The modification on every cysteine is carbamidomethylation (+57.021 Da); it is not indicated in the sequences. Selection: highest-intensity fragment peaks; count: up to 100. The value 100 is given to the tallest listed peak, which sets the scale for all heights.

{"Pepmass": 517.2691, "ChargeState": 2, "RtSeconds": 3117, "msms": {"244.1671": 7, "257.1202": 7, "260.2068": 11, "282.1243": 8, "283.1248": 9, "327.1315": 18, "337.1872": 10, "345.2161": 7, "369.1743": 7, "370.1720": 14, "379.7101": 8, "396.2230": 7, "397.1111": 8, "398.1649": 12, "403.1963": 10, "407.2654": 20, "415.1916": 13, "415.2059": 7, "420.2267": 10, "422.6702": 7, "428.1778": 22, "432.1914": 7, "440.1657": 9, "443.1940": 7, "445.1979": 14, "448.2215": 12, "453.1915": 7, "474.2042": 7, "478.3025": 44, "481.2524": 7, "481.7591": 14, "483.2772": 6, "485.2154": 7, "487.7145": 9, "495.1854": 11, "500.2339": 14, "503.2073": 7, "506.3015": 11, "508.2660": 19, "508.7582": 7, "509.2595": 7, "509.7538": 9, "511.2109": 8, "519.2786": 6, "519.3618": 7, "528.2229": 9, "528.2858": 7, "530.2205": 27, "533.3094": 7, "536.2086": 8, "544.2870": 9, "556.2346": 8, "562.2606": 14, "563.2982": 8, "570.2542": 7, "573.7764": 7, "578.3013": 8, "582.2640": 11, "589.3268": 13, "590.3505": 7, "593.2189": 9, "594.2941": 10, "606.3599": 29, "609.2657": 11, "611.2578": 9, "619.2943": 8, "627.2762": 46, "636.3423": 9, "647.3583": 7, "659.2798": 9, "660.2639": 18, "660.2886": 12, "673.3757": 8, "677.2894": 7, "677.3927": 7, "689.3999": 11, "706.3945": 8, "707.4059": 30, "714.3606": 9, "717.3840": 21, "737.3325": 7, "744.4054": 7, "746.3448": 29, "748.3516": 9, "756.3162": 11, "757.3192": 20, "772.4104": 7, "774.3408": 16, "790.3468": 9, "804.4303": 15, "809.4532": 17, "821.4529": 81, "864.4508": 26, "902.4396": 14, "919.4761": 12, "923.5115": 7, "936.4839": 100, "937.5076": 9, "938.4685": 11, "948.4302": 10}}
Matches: {"PDNTQAFLK": "99%"}
PTMs: none | Molecular formula: C46H72N12O15 | Precursor error: -0.4 ppm | Explained intensity: 43% | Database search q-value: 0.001 | Measured neutral mass: 1032.524 Da | Stretches of unproven order: L8-K9
Ions assigned: 327.1315 = b3, 407.2654 = y3, 415.1916 = internal-NTQA, 428.1778 = b4, 448.2215 = internal-TQAF, 478.3025 = y4, 508.2660 = precursor-H2O^2, 508.7582 = precursor-NH3^2, 509.2595 = precursor-NH3^2 13C, 556.2346 = b5, 589.3268 = y5-NH3, 606.3599 = y5, 609.2657 = b6-H2O, 627.2762 = b6, 689.3999 = y6-H2O, 707.4059 = y6, 746.3448 = a7, 757.3192 = b7-NH3, 774.3408 = b7, 804.4303 = y7-NH3, 821.4529 = y7, 936.4839 = y8

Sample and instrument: The material is from Adineta vaga. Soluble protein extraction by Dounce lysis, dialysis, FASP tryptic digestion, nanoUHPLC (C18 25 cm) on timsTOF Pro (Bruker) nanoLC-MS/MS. Sample conditions: material: whole animal soluble protein extract. enzyme=trypsin. Tandem mass spectra were obtained on timsTOF Pro.